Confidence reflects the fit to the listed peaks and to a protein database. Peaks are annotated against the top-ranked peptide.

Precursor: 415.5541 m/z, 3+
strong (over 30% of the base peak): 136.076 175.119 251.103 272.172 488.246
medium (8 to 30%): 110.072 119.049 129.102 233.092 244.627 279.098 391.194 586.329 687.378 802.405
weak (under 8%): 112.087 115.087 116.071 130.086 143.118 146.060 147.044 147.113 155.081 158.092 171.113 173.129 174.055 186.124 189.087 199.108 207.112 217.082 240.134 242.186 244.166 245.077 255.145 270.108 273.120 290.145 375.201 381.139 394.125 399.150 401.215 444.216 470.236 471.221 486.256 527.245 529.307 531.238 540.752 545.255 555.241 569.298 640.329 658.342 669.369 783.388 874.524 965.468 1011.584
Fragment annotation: immonium R-NH3 = 112.087, y1-NH3 = 158.092, y1 = 175.119, b2 = 242.186, y4(2+) = 244.627, y2-NH3 = 273.120, y2 = 290.145, y3 = 391.194, y4-H2O = 470.236, y4-NH3 = 471.221, b4 = 486.256, y4 = 488.246, b6-H2O = 640.329, b6 = 658.342
Best match: LKEDATVPTDR 0.99
Intensity explained: 28%; Bonds covered: 7 of 10; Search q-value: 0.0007

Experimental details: Species in the dataset: Spodoptera frugiperda and Trichoplusia ni. The digest was prepared with trypsin. Multiply charged fragments may be listed at their singly charged m/z, since the data were charge-deconvoluted.